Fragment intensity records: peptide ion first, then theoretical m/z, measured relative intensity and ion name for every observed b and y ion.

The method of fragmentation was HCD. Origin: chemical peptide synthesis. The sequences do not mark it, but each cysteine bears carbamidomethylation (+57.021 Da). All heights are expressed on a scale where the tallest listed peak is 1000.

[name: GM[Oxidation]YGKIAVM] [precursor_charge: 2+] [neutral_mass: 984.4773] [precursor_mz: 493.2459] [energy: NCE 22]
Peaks
mz:150.058 ab:840 (y1)
mz:205.064 ab:450 (b2)
mz:249.127 ab:270 (y2)
mz:320.164 ab:20 (y3)
mz:368.127 ab:110 (b3)
mz:369.186 ab:200 (b7++)
mz:391.217 ab:10 (y7++)
mz:418.720 ab:260 (b8++)
mz:425.149 ab:20 (b4)
mz:433.248 ab:20 (y4)
mz:464.735 ab:70 (y8++)
mz:553.244 ab:30 (b5)
mz:561.343 ab:20 (y5)
mz:618.364 ab:300 (y6)
mz:666.328 ab:90 (b6)
mz:737.365 ab:730 (b7)
mz:781.428 ab:930 (y7)
mz:836.433 ab:1000 (b8)

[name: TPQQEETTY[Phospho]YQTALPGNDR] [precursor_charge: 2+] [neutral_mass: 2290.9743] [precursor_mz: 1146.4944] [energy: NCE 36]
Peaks
mz:175.119 ab:170 (y1)
mz:199.108 ab:30 (b2)
mz:327.166 ab:30 (b3)
mz:455.225 ab:100 (b4)
mz:461.210 ab:80 (y4)
mz:558.263 ab:1000 (y5)
mz:584.267 ab:80 (b5)
mz:671.347 ab:190 (y6)
mz:713.310 ab:90 (b6)
mz:742.384 ab:210 (y7)
mz:843.432 ab:160 (y8)
mz:971.490 ab:100 (y9)
mz:1134.554 ab:140 (y10)
mz:1478.631 ab:40 (y12)
mz:1579.679 ab:30 (y13)

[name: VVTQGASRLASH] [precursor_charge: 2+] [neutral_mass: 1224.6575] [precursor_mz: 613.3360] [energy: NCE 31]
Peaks
mz:156.077 ab:390 (y1)
mz:199.144 ab:290 (b2)
mz:243.109 ab:200 (y2)
mz:300.192 ab:70 (b3)
mz:314.146 ab:40 (y3)
mz:427.230 ab:20 (y4)
mz:463.744 ab:140 (y9++)
mz:514.268 ab:1000 (y10++)
mz:563.802 ab:140 (y11++)
mz:670.363 ab:90 (y6)
mz:741.400 ab:70 (y7)
mz:798.422 ab:410 (y8)
mz:799.442 ab:140 (b8)
mz:912.526 ab:60 (b9)
mz:926.480 ab:160 (y9)
mz:983.563 ab:160 (b10)
mz:1027.528 ab:390 (y10)
mz:1070.595 ab:200 (b11)
mz:1126.596 ab:20 (y11)

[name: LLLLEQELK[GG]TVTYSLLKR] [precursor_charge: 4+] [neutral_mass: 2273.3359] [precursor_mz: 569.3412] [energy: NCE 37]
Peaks
mz:175.119 ab:220 (y1)
mz:227.175 ab:1000 (b2)
mz:303.214 ab:130 (y2)
mz:308.711 ab:60 (y5++)
mz:340.259 ab:110 (b3)
mz:390.242 ab:60 (y6++)
mz:416.298 ab:240 (y3)
mz:440.766 ab:140 (y7++)
mz:441.598 ab:20 (y10+++)
mz:490.300 ab:50 (y8++)
mz:529.382 ab:160 (y4)
mz:540.824 ab:100 (y9++)
mz:616.414 ab:690 (y5)
mz:661.893 ab:170 (y10++)
mz:718.435 ab:150 (y11++)
mz:779.477 ab:550 (y6)
mz:782.956 ab:100 (y12++)
mz:829.972 ab:60 (b13++)
mz:839.487 ab:90 (b7)
mz:846.986 ab:110 (y13++)
mz:880.525 ab:990 (y7)
mz:911.507 ab:210 (y14++)
mz:968.049 ab:130 (y15++)
mz:979.594 ab:330 (y8)
mz:1080.641 ab:640 (y9)
mz:1322.779 ab:170 (y10)
mz:1435.863 ab:70 (y11)

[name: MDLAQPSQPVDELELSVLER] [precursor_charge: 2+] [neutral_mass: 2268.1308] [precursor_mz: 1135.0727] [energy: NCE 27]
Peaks
mz:175.119 ab:40 (y1)
mz:247.075 ab:150 (b2)
mz:304.162 ab:30 (y2)
mz:360.159 ab:370 (b3)
mz:417.246 ab:90 (y3)
mz:431.196 ab:290 (b4)
mz:516.314 ab:30 (y4)
mz:559.254 ab:300 (b5)
mz:603.346 ab:130 (y5)
mz:656.307 ab:20 (b6)
mz:699.877 ab:40 (y12++)
mz:716.430 ab:90 (y6)
mz:743.339 ab:40 (b7)
mz:763.907 ab:10 (y13++)
mz:845.473 ab:80 (y7)
mz:855.949 ab:410 (y15++)
mz:871.398 ab:100 (b8)
mz:919.978 ab:60 (y16++)
mz:958.557 ab:70 (y8)
mz:1087.599 ab:100 (y9)
mz:1202.626 ab:110 (y10)
mz:1301.695 ab:20 (y11)
mz:1398.747 ab:810 (y12)
mz:1526.806 ab:50 (y13)
mz:1613.838 ab:60 (y14)
mz:1710.891 ab:1000 (y15)
mz:1838.949 ab:20 (y16)

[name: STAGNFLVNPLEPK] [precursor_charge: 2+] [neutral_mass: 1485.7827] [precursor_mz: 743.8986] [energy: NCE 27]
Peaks
mz:147.113 ab:40 (y1)
mz:189.087 ab:130 (b2)
mz:244.166 ab:1000 (y2)
mz:260.124 ab:30 (b3)
mz:317.146 ab:80 (b4)
mz:373.208 ab:150 (y3)
mz:431.188 ab:100 (b5)
mz:486.292 ab:10 (y4)
mz:528.808 ab:10 (y9++)
mz:578.257 ab:140 (b6)
mz:583.345 ab:490 (y5)
mz:649.859 ab:20 (y12++)
mz:691.341 ab:50 (b7)
mz:697.388 ab:670 (y6)
mz:700.383 ab:20 (y13++)
mz:790.409 ab:50 (b8)
mz:796.456 ab:770 (y7)
mz:904.452 ab:50 (b9)
mz:909.540 ab:760 (y8)
mz:1056.609 ab:430 (y9)
mz:1114.589 ab:20 (b11)
mz:1170.652 ab:160 (y10)
mz:1227.673 ab:260 (y11)
mz:1243.632 ab:80 (b12)
mz:1298.710 ab:110 (y12)

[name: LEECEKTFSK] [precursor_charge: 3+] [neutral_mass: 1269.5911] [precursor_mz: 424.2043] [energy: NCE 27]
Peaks
mz:147.113 ab:148 (y1)
mz:234.145 ab:173 (y2)
mz:243.134 ab:198 (b2)
mz:381.213 ab:99 (y3)
mz:450.218 ab:284 (y7++)
mz:482.261 ab:161 (y4)
mz:514.740 ab:568 (y8++)
mz:579.261 ab:1000 (y9++)
mz:610.356 ab:99 (y5)
mz:739.398 ab:86 (y6)
mz:899.429 ab:86 (y7)

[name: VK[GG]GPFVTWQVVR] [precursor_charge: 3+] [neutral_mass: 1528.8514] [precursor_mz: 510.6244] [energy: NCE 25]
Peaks
mz:175.119 ab:130 (y1)
mz:274.187 ab:120 (y2)
mz:342.214 ab:80 (b2)
mz:344.200 ab:280 (y5++)
mz:371.716 ab:40 (b6++)
mz:373.256 ab:400 (y3)
mz:394.724 ab:210 (y6++)
mz:422.240 ab:130 (b7++)
mz:501.314 ab:1000 (y4)
mz:594.830 ab:40 (y10++)
mz:643.356 ab:770 (b5)
mz:687.394 ab:900 (y5)
mz:742.425 ab:760 (b6)
mz:788.441 ab:670 (y6)
mz:843.472 ab:460 (b7)